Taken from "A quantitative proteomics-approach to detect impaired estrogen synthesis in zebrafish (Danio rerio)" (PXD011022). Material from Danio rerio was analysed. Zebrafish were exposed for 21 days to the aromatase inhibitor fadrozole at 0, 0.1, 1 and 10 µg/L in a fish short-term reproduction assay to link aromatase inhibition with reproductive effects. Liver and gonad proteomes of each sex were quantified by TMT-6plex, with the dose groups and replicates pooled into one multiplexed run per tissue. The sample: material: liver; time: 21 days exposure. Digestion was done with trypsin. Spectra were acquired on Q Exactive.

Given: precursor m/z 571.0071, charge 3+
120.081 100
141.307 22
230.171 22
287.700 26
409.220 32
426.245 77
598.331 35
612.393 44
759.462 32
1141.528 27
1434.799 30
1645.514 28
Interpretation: [+229.1629]-PVVSFIAGLTAPPGR
Certainty: good
Mods: a TMT 6/10/11-plex tag on the N-terminus | Chemical formula: C77[13C]4H132N19[15N]O20 | Theoretical neutral mass: 1710.0031 Da | Matched intensity: 72% | Backbone bonds with an ion: 4 of 14 | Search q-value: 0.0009 | Species: Danio rerio
Annotation:
120.081 100 immonium F
141.307 22 n/a
230.171 22 tag ion
287.700 26 n/a
409.220 32 y4-NH3
426.245 77 y4
598.331 35 y6
612.393 44 b4
759.462 32 b5
1141.528 27 n/a
1434.799 30 n/a
1645.514 28 n/a